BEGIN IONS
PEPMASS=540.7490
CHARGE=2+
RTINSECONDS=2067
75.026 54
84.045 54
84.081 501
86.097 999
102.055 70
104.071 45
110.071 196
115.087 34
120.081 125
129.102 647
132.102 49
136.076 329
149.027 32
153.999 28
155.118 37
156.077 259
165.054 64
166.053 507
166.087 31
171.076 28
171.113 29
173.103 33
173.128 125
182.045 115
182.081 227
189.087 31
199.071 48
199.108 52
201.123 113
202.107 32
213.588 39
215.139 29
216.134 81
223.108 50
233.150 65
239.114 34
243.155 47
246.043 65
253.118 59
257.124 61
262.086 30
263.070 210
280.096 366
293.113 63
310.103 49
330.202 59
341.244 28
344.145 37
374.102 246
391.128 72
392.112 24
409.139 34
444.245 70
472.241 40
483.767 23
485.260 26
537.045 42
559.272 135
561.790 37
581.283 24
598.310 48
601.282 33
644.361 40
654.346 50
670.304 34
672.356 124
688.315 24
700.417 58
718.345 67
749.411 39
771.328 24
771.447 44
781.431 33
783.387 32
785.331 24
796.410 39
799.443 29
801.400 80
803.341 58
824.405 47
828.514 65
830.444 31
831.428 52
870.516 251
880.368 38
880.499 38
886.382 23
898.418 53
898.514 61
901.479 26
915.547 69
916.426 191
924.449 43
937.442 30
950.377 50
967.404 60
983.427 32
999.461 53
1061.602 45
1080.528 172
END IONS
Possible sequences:
* LSKDDIENM(+15.99) 99%
Mods: oxidation on M9
Calculated mass: 1079.4805 Da
Cleavages seen: 7 of 8
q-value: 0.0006
Species: Homo sapiens
Observed mass: 1079.483 Da
Identified fragments: 84.045 Imm-E-H2O, 84.081 Imm-K-NH3, 86.097 Imm-L/I, 102.055 Imm-E, 166.053 y1, 173.128 a2, 201.123 b2, 262.086 y2-H2O, 263.070 y2-NH3, 280.096 y2, 344.145 internal DDI, 391.128 y3-H2O, 392.112 y3-NH3, 409.139 y3, 444.245 b4, 472.241 internal KDDI, 559.272 b5, 644.361 a6, 654.346 b6-H2O, 672.356 b6, 783.387 b7-H2O, 801.400 b7, 880.368 y7, 898.418 b8-NH3, 950.377 y8-NH3, 967.404 y8

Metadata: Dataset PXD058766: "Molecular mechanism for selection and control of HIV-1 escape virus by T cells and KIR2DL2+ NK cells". Species in the dataset: Homo sapiens and Human immunodeficiency virus 1. HLA class I-peptide complexes immunoprecipitated with W6/32 from infected cells, acid-eluted, RP-HPLC pre-fractionated into odd/even pools; nanoLC C18 60 min gradient, Q Exactive HF-X DDA, HCD. Sample details: strain: CD4.221-C*12:02; material: B lymphoblastoid cells; treatment: HIV-1 NL4-3 PolV472A infection; genotype: virus Pol V472A mutant; time: 3 days post infection; extract: HLA class I peptides (W6/32 immunoprecipitation); fraction: odd fraction pool. These are peptides measured without any protease digest.